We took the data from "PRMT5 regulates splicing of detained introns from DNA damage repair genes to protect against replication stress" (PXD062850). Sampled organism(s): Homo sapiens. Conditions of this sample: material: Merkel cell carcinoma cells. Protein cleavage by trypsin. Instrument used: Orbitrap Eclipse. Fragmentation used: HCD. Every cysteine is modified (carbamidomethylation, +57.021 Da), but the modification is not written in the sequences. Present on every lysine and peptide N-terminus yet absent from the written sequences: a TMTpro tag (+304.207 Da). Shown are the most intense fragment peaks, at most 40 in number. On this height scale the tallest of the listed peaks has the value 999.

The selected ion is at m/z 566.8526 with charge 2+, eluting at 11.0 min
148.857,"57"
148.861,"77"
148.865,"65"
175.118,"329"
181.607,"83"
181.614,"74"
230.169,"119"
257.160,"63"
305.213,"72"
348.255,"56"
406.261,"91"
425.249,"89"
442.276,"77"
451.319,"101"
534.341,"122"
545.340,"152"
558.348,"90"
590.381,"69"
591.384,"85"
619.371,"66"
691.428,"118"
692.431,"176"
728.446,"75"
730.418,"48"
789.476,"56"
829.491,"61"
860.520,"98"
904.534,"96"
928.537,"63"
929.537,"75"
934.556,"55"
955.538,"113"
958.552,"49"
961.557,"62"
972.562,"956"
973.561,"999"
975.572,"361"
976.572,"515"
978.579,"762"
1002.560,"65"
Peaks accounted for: 175.12 (y1 +R); 442.28 (y4 +PAV); 406.26 (b1 +T); 590.38 (b3 +LA); 691.43 (b4 +T); 257.16 (y2-NH3); 425.25 (y4-NH3); 305.21 (cleaved tag)
Sequences that fit:
  TLATPAVR - 90%
Formula: C44[13C]7H90N12[15N]2O14 | Intensity explained: 13% | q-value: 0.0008 | Protein: Lipoamide acyltransferase component of branched-chain alpha-keto acid dehydrogenase complex, mitochondrial (DBT, P11182) | Protein's organism: Homo sapiens | Order not fixed by the main ion series: L2-A3, P5-V7